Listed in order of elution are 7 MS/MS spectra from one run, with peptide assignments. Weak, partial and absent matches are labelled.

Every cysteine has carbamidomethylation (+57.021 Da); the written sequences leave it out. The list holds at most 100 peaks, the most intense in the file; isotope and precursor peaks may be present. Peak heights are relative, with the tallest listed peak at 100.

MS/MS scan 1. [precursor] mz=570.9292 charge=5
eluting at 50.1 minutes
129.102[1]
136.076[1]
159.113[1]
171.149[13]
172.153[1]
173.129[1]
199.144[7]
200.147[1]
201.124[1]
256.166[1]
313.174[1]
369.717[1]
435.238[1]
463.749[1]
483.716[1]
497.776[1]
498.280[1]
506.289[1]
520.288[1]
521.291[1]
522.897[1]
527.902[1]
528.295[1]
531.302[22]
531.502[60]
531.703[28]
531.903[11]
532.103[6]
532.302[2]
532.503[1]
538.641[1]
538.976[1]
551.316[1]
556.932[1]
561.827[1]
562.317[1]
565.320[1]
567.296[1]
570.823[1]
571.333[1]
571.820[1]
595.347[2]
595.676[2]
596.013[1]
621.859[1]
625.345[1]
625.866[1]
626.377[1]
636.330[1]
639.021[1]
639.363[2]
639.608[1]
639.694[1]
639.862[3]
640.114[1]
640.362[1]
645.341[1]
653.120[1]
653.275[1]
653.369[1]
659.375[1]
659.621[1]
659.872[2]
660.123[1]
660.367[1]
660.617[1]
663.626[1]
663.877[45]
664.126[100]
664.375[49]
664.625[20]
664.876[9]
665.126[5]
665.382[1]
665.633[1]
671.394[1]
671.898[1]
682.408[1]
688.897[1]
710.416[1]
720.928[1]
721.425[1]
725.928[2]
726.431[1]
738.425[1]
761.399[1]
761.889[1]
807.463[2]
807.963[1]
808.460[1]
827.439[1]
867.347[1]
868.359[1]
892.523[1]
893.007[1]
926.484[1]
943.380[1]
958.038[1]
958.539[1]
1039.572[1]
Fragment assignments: 497.776 (y9(2+)), 561.827 (y10(2+) +K), 625.866 (y11(2+) +K), 682.408 (y12(2+) +I), 725.928 (y13(2+) +S), 807.463 (y14(2+) +Y), 538.641 (y14(3+)), 892.523 (y16(2+) +GI), 595.347 (y16(3+)), 958.038 (y17(2+) +M), 639.021 (y17(3+)), 531.302 (y24(5+)), 199.144 (b2 +VV), 171.149 (a2), 136.076 (imm. Y), 172.153 (a2 M+1), 200.147 (b2 M+1), 498.280 (y9(2+) M+1), 531.502 (y24(5+) M+1), 531.703 (y24(5+) M+2), 531.903 (y24(5+) M+3), 538.976 (y14(3+) M+1), 595.676 (y16(3+) M+1), 596.013 (y16(3+) M+2), 726.431 (y13(2+) M+1), 807.963 (y14(2+) M+1), 808.460 (y14(2+) M+2), 958.539 (y17(2+) M+1)
Interpretation: VVPGNRVTIMGIYSIKKFGLTTSRGR - 0.90
Precursor error: +1.2 ppm

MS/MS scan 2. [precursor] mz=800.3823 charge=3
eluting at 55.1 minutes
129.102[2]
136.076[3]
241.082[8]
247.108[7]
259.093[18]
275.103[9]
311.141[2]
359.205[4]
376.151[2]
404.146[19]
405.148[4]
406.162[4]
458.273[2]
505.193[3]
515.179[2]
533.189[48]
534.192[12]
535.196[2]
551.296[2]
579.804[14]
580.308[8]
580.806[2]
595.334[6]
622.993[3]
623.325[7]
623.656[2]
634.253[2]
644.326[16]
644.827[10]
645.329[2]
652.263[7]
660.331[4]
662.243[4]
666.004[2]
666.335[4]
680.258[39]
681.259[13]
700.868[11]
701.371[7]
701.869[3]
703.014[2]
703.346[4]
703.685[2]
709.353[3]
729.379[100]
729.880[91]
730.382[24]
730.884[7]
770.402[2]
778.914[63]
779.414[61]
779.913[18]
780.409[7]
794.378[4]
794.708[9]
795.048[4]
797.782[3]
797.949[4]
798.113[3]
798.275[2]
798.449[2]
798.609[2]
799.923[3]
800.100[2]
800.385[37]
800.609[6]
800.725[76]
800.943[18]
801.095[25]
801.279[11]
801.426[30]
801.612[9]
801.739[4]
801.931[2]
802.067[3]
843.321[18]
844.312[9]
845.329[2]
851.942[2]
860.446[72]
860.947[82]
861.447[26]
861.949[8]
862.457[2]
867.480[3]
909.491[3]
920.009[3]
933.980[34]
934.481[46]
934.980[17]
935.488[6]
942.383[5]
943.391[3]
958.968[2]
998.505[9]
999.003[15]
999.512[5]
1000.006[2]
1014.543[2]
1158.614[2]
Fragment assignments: 359.205 (y3 +SPR), 458.273 (y4 +V), 595.334 (y5 +H), 867.480 (y8 +GSK), 1014.543 (y9 +F), 551.296 (y10(2+) +S), 579.804 (y11(2+) +G), 644.326 (y12(2+) +E), 700.868 (y13(2+) +L), 729.379 (y14(2+) +G), 778.914 (y15(2+) +V), 860.446 (y16(2+) +Y), 933.980 (y17(2+) +F), 998.505 (y18(2+) +E), 666.004 (y18(3+)), 275.103 (b2 +[-17.0265]-QY), 404.146 (b3 +E), 533.189 (b4 +E), 680.258 (b5 +F), 843.321 (b6 +Y), 942.383 (b7 +V), 770.402 (y15-NH3(2+)), 515.179 (b4-H2O), 662.243 (b5-H2O), 247.108 (a2), 376.151 (a3), 505.193 (a4), 652.263 (a5), 794.378 (precursor-H2O(3+)), 794.708 (precursor-NH3(3+)), 800.385 (precursor(3+)), 241.082 (internal-EE-H2O), 259.093 (internal-EE), 311.141 (internal-FY), 406.162 (internal-EEF), 136.076 (imm. Y), 405.148 (b3 M+1), 534.192 (b4 M+1), 535.196 (b4 M+2), 580.308 (y11(2+) M+1), 580.806 (y11(2+) M+2), 644.827 (y12(2+) M+1), 645.329 (y12(2+) M+2), 666.335 (y18(3+) M+1), 681.259 (b5 M+1), 701.371 (y13(2+) M+1), 701.869 (y13(2+) M+2), 729.880 (y14(2+) M+1), 730.382 (y14(2+) M+2), 730.884 (y14(2+) M+3), 779.414 (y15(2+) M+1), 779.913 (y15(2+) M+2), 780.409 (y15(2+) M+3), 795.048 (precursor-NH3(3+) M+1), 800.725 (precursor(3+) M+1), 860.947 (y16(2+) M+1), 861.447 (y16(2+) M+2), 861.949 (y16(2+) M+3), 934.481 (y17(2+) M+1), 934.980 (y17(2+) M+2), 935.488 (y17(2+) M+3), 943.391 (b7 M+1), 999.003 (y18(2+) M+1), 999.512 (y18(2+) M+2), 1000.006 (y18(2+) M+3)
Interpretation: [-17.0265]-QYEEFYVGLEGSFGSKHVSPR - 0.99
Precursor error: +0.9 ppm

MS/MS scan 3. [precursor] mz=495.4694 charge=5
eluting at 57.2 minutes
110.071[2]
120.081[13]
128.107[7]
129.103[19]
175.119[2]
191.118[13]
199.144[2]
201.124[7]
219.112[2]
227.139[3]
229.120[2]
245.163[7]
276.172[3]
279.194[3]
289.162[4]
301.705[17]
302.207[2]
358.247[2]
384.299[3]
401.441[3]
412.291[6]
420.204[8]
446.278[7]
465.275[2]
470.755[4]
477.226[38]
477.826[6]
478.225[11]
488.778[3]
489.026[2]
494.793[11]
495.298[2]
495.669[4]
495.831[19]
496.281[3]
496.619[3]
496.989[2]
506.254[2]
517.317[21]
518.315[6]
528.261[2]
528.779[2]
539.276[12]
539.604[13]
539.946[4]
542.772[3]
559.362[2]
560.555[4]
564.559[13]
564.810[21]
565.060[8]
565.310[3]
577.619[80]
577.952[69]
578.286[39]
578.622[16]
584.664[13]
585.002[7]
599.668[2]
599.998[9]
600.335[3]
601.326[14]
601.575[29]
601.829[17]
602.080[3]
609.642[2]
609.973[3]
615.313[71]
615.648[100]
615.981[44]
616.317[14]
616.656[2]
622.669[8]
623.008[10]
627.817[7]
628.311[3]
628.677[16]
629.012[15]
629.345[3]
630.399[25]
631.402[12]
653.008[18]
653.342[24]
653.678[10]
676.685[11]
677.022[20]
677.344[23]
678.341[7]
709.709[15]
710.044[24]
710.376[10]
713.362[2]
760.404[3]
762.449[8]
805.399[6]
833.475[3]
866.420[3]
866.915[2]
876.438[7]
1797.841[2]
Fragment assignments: 175.119 (y1 +R), 289.162 (y2 +N), 420.204 (y3 +M), 477.226 (y4 +G), 677.344 (y6 +SI), 805.399 (y7 +Q), 876.438 (y8 +A), 542.772 (y10(2+) +AH), 506.254 (y13(3+) +FRE), 539.276 (y14(3+) +V), 577.619 (y15(3+) +D), 615.313 (y16(3+) +L), 653.008 (y17(3+) +L), 676.685 (y18(3+) +A), 709.709 (y19(3+) +V), 219.112 (b2 +AF), 446.278 (b4 +KV), 517.317 (b5 +A), 630.399 (b6 +L), 599.668 (b16(3+)), 628.677 (b17(3+) +S), 191.118 (a2), 201.124 (internal-SI), 229.120 (internal-LD), 276.172 (internal-FK), 412.291 (internal-KVAL), 110.071 (imm. H), 120.081 (imm. F), 478.225 (y4 M+1), 577.952 (y15(3+) M+1), 578.286 (y15(3+) M+2), 578.622 (y15(3+) M+3), 615.648 (y16(3+) M+1), 615.981 (y16(3+) M+2), 616.317 (y16(3+) M+3), 629.012 (b17(3+) M+1), 629.345 (b17(3+) M+2), 631.402 (b6 M+1), 653.342 (y17(3+) M+1), 653.678 (y17(3+) M+2), 677.022 (y18(3+) M+1), 678.341 (y6 M+1), 710.044 (y19(3+) M+1), 710.376 (y19(3+) M+2)
Interpretation: AFKVALLDVFREAHAQSIGMNR - 0.99
Precursor error: +1.9 ppm

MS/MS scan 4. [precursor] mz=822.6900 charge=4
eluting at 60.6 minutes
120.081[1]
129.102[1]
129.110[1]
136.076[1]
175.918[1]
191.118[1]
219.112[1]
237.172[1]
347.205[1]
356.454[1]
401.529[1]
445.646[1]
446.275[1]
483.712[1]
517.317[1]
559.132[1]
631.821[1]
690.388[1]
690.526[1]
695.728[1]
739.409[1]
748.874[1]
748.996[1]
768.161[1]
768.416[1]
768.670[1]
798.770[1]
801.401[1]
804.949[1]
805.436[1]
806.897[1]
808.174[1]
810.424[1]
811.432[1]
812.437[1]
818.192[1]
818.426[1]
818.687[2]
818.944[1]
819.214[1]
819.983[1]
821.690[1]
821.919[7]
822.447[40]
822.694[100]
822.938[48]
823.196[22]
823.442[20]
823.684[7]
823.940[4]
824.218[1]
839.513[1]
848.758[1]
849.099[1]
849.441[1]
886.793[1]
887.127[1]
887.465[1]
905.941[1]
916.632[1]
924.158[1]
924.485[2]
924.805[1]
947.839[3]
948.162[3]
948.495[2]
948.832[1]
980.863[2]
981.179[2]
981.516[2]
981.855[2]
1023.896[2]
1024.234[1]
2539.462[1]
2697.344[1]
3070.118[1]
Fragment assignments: 810.424 (y14(2+)), 849.099 (y22(3+)), 886.793 (y23(3+) +L), 924.485 (y24(3+) +L), 948.162 (y25(3+) +A), 981.179 (y26(3+) +V), 1023.896 (y27(3+) +K), 768.161 (y27(4+)), 219.112 (b2 +AF), 347.205 (b3 +K), 446.275 (b4 +V), 517.317 (b5 +A), 801.401 (y14-H2O(2+)), 905.941 (y16-NH3(2+)), 191.118 (a2), 818.192 (precursor-H2O(4+)), 818.426 (precursor-NH3(4+)), 822.694 (precursor(4+)), 120.081 (imm. F), 768.416 (y27(4+) M+1), 768.670 (y27(4+) M+2), 822.938 (precursor(4+) M+1), 823.196 (precursor(4+) M+2), 823.442 (precursor(4+) M+3), 849.441 (y22(3+) M+1), 887.127 (y23(3+) M+1), 887.465 (y23(3+) M+2), 948.495 (y25(3+) M+1), 948.832 (y25(3+) M+2), 981.516 (y26(3+) M+1), 981.855 (y26(3+) M+2), 1024.234 (y27(3+) M+1)
Interpretation: AFKVALLDVFREAHAQSIGMN[+0.9840]RLTESINR - 0.35; or AFKVALLDVFREAHAQSIGMNRLTESIN[+0.9840]R - 0.30; or AFKVALLDVFREAHAQ[+0.9840]SIGMNRLTESINR - 0.25
Localization is not certain.

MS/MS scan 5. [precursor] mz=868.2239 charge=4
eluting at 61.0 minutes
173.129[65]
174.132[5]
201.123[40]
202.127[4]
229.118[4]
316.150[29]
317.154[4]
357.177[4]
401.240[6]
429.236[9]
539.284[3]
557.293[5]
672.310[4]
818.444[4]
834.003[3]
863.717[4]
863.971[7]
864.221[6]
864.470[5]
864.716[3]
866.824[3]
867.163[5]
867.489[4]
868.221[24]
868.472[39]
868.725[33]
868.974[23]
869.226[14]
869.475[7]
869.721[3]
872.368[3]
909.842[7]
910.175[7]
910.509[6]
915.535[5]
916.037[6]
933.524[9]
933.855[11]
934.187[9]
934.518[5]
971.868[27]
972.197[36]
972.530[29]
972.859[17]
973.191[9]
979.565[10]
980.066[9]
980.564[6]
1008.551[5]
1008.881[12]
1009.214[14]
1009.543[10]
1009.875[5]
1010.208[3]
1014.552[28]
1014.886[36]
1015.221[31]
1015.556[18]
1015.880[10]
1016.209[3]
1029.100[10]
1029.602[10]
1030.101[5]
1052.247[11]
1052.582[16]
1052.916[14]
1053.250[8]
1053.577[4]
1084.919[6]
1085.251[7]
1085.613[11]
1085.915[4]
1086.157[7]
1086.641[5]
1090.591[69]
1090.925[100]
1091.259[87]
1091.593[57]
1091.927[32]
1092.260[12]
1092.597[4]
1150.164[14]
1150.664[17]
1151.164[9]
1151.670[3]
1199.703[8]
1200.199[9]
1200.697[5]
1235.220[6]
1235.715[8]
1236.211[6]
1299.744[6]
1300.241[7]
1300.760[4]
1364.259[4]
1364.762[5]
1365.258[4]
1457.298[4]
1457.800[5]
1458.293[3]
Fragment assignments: 834.003 (y13(2+)), 915.535 (y14(2+) +Y), 979.565 (y15(2+) +Q), 1029.100 (y16(2+) +V), 1150.164 (y18(2+) +EL), 1199.703 (y19(2+) +V), 1235.220 (y20(2+) +A), 1299.744 (y21(2+) +E), 1364.259 (y22(2+) +E), 909.842 (y22(3+)), 933.524 (y23(3+) +A), 1457.298 (y24(2+) +D), 971.868 (y24(3+)), 1014.552 (y25(3+) +Q), 1052.247 (y26(3+) +L), 1090.591 (y27(3+) +D), 201.123 (b2 +TV), 316.150 (b3 +D), 429.236 (b4 +L), 557.293 (b5 +Q), 672.310 (b6 +D), 539.284 (b5-H2O), 173.129 (a2), 401.240 (a4), 863.717 (precursor-H2O(4+)), 863.971 (precursor-NH3(4+)), 868.221 (precursor(4+)), 229.118 (internal-DL), 357.177 (internal-DLQ), 174.132 (a2 M+1), 202.127 (b2 M+1), 317.154 (b3 M+1), 864.221 (precursor-NH3(4+) M+1), 864.470 (precursor-NH3(4+) M+2), 864.716 (precursor-NH3(4+) M+3), 868.472 (precursor(4+) M+1), 868.725 (precursor(4+) M+2), 868.974 (precursor(4+) M+3), 910.175 (y22(3+) M+1), 910.509 (y22(3+) M+2), 916.037 (y14(2+) M+1), 933.855 (y23(3+) M+1), 934.187 (y23(3+) M+2), 934.518 (y23(3+) M+3), 972.197 (y24(3+) M+1), 972.530 (y24(3+) M+2), 972.859 (y24(3+) M+3), 980.066 (y15(2+) M+1), 980.564 (y15(2+) M+2), 1014.886 (y25(3+) M+1), 1015.221 (y25(3+) M+2), 1015.556 (y25(3+) M+3), 1029.602 (y16(2+) M+1), 1030.101 (y16(2+) M+2), 1052.582 (y26(3+) M+1), 1052.916 (y26(3+) M+2), 1053.250 (y26(3+) M+3), 1090.925 (y27(3+) M+1), 1091.259 (y27(3+) M+2), 1091.593 (y27(3+) M+3), 1150.664 (y18(2+) M+1), 1151.164 (y18(2+) M+2), 1151.670 (y18(2+) M+3), 1200.199 (y19(2+) M+1), 1200.697 (y19(2+) M+2), 1235.715 (y20(2+) M+1), 1236.211 (y20(2+) M+2), 1300.241 (y21(2+) M+1), 1364.762 (y22(2+) M+1), 1365.258 (y22(2+) M+2), 1457.800 (y24(2+) M+1), 1458.293 (y24(2+) M+2)
Interpretation: TVDLQDAEEAVELVQYAYFKKVLEKEKKR - 0.99
Precursor error: +4.6 ppm

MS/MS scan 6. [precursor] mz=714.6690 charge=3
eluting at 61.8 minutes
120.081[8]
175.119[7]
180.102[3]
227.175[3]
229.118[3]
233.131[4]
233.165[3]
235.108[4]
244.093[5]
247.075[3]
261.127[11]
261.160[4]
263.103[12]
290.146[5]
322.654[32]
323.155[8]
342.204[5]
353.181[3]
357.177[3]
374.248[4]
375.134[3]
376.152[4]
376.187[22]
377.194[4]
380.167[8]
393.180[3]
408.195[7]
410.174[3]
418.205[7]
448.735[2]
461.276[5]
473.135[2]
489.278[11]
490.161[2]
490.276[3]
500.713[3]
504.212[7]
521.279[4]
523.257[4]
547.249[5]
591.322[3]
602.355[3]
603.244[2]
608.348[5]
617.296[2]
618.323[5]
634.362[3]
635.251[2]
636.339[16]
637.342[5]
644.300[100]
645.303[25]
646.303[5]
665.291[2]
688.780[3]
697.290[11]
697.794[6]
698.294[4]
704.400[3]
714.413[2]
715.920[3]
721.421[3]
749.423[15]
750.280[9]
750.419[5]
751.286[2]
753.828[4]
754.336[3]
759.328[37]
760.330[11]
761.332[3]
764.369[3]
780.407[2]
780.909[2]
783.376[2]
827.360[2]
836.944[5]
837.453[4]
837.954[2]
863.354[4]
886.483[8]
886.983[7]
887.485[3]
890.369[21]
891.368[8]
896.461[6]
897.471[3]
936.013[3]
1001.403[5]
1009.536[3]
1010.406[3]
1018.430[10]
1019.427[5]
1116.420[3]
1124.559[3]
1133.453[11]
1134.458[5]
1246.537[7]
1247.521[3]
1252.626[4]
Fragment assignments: 175.119 (y1 +R), 290.146 (y2 +D), 418.205 (y3 +Q), 547.249 (y4 +E), 644.300 (y5 +P), 322.654 (y5(2+)), 759.328 (y6 +D), 380.167 (y6(2+)), 890.369 (y7 +M), 1018.430 (y8 +Q), 1133.453 (y9 +D), 1246.537 (y10 +L), 697.290 (y11(2+) +M[+15.9949]), 753.828 (y12(2+) +I), 827.360 (y13(2+) +F), 263.103 (b2 +FD), 376.187 (b3 +L), 636.339 (b5 +LF), 749.423 (b6 +I), 896.461 (b7 +M[+15.9949]), 1009.536 (b8 +L), 1252.626 (b10 +DQ), 1001.403 (y8-NH3), 500.713 (y8-H2O(2+)), 1116.420 (y9-NH3), 665.291 (y11-CH4SO(2+)), 688.780 (y11-NH3(2+)), 618.323 (b5-H2O), 235.108 (a2), 608.348 (a5), 227.175 (internal-LL), 229.118 (internal-DL), 233.131 (internal-IM[+15.9949]-CO), 233.165 (internal-LF-CO), 244.093 (internal-DQ), 247.075 (internal-MD), 261.127 (internal-IM[+15.9949]), 261.160 (internal-LF), 342.204 (internal-DLL), 357.177 (internal-LDQ), 375.134 (internal-DQM), 376.152 (internal-M[+15.9949]LD), 408.195 (internal-FIM[+15.9949]), 490.161 (internal-DQMD), 504.212 (internal-M[+15.9949]LDQ), 521.279 (internal-LFIM[+15.9949]), 120.081 (imm. F), 323.155 (y5(2+) M+1), 377.194 (b3 M+1), 637.342 (b5 M+1), 645.303 (y5 M+1), 646.303 (y5 M+2), 697.794 (y11(2+) M+1), 698.294 (y11(2+) M+2), 754.336 (y12(2+) M+1), 760.330 (y6 M+1), 761.332 (y6 M+2), 891.368 (y7 M+1), 897.471 (b7 M+1), 1019.427 (y8 M+1), 1134.458 (y9 M+1)
Interpretation: FDLLFIM[+15.9949]LDQMDPEQDR - 0.99
Precursor error: +2.0 ppm

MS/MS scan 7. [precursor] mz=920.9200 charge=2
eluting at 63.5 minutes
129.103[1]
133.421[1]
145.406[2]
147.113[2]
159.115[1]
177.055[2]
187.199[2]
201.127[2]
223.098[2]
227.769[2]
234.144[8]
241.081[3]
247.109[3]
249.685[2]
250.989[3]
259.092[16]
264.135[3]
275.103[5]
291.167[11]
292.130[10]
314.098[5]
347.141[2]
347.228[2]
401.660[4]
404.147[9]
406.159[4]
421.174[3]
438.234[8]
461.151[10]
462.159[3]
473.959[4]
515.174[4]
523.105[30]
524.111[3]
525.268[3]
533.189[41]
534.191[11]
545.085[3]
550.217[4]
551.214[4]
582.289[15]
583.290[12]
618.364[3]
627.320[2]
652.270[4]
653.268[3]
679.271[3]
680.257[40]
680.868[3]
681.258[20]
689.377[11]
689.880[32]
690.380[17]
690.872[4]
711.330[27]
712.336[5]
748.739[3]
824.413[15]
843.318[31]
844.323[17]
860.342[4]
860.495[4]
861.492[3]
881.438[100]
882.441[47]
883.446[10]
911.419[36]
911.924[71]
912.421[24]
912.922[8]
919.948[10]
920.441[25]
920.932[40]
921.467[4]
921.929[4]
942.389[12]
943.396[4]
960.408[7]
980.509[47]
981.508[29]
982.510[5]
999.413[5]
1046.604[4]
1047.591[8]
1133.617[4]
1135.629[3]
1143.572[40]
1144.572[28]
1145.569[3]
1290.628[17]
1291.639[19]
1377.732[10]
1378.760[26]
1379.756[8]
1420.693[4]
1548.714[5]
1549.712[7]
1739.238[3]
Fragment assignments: 147.113 (y1 +K), 234.144 (y2 +S), 291.167 (y3 +G), 438.234 (y4 +F), 525.268 (y5 +S), 582.289 (y6 +G), 711.330 (y7 +E), 824.413 (y8 +L), 881.438 (y9 +G), 980.509 (y10 +V), 1143.572 (y11 +Y), 1290.628 (y12 +F), 1548.714 (y14 +EE), 292.130 (b2 +QY), 421.174 (b3 +E), 550.217 (b4 +E), 860.342 (b6 +FY), 1549.712 (b13), 129.103 (y1-H2O), 275.103 (b2-NH3), 404.147 (b3-NH3), 533.189 (b4-NH3), 679.271 (b5-H2O), 680.257 (b5-NH3), 843.318 (b6-NH3), 942.389 (b7-NH3), 999.413 (b8-NH3), 264.135 (a2), 911.419 (precursor-H2O(2+)), 911.924 (precursor-NH3(2+)), 241.081 (internal-EE-H2O), 259.092 (internal-EE), 406.159 (internal-EEF), 534.191 (b4-NH3 M+1), 583.290 (y6 M+1), 681.258 (b5-NH3 M+1), 712.336 (y7 M+1), 844.323 (b6-NH3 M+1), 882.441 (y9 M+1), 883.446 (y9 M+2), 912.421 (precursor-NH3(2+) M+1), 912.922 (precursor-NH3(2+) M+2), 943.396 (b7-NH3 M+1), 981.508 (y10 M+1), 982.510 (y10 M+2), 1144.572 (y11 M+1), 1145.569 (y11 M+2), 1291.639 (y12 M+1)
Interpretation: QYEEFYVGLEGSFGSK picked at isotope +1 - 0.90

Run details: The biological material was derived from Homo sapiens. Proteolysis: trypsin. These are HCD spectra.